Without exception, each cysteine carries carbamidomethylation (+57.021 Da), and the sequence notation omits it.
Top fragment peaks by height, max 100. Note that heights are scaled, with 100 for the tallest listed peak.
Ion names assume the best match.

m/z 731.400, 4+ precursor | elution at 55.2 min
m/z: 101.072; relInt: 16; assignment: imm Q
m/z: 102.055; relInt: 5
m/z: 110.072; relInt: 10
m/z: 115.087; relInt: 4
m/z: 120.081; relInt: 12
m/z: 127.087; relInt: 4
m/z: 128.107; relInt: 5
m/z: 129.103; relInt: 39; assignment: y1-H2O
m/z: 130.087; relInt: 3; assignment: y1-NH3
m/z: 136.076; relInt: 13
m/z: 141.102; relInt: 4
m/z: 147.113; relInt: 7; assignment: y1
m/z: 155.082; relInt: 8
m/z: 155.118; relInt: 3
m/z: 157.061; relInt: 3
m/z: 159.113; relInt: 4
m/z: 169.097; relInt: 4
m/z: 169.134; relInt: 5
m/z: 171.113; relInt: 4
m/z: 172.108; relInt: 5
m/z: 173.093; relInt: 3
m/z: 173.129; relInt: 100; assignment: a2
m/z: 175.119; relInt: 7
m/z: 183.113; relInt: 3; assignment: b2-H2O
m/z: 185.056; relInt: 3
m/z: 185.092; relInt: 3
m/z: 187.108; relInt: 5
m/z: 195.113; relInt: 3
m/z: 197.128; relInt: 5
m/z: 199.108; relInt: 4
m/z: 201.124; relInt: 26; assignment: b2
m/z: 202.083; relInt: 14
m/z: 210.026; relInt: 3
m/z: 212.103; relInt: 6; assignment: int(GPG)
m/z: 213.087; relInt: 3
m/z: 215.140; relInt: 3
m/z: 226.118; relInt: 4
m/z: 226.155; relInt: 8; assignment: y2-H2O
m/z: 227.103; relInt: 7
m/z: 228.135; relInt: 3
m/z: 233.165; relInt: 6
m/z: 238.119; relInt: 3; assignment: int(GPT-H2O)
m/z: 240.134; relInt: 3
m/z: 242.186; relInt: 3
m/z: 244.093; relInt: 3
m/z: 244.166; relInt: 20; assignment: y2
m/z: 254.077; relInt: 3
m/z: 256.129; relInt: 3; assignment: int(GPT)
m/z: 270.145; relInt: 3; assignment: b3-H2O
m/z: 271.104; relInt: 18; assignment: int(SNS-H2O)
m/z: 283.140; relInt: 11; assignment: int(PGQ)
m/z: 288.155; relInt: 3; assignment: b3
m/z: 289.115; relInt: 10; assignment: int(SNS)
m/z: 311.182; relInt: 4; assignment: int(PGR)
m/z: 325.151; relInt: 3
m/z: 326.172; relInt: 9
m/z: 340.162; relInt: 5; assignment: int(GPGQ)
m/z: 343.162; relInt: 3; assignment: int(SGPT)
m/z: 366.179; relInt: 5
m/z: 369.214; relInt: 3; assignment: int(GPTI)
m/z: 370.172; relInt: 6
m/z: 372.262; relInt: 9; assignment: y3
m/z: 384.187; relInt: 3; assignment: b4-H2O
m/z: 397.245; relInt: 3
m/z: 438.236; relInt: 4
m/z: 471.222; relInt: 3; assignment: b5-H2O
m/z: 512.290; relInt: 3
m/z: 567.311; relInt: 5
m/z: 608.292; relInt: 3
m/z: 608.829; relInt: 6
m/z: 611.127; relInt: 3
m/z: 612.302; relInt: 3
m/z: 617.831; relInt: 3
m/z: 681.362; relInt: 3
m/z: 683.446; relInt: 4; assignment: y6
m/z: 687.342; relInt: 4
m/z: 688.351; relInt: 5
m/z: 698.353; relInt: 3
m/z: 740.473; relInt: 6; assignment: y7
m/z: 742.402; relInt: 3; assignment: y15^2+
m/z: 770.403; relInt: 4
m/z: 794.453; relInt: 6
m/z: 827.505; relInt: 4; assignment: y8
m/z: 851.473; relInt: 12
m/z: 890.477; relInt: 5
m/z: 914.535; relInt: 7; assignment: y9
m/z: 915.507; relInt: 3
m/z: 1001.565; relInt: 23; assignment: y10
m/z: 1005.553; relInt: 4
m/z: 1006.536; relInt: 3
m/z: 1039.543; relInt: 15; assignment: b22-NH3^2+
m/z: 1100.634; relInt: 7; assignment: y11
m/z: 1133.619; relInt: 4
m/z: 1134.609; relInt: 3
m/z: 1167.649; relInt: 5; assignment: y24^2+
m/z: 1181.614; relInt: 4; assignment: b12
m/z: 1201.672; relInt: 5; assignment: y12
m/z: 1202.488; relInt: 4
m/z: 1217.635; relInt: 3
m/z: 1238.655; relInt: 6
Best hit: TVSNSVPGRPVSSLGPGQTVSSSGPTIKPK isolated at M+1
How sure: 0.90
Alternatives: -
Formula: C125H213N37O43
Bonds covered: 15 of 29
Protein's organism: Homo sapiens
Observed mass: 2921.571 Da (M+1 peak)
Order not fixed by the main ion series: T1-V2, N4-V6, P7-S12, S13-G15, P16-Q18, P25-I27

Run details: Sample species: Homo sapiens. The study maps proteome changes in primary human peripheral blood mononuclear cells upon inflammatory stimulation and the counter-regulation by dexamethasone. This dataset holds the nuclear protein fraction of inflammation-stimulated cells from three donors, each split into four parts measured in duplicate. Recorded for this sample: material: peripheral blood mononuclear cells; treatment: inflammatory stimulation; extract: nuclear proteins; method: Q Exactive LC-MS/MS. Digestion of the proteins employed trypsin. Peptides were fragmented with HCD.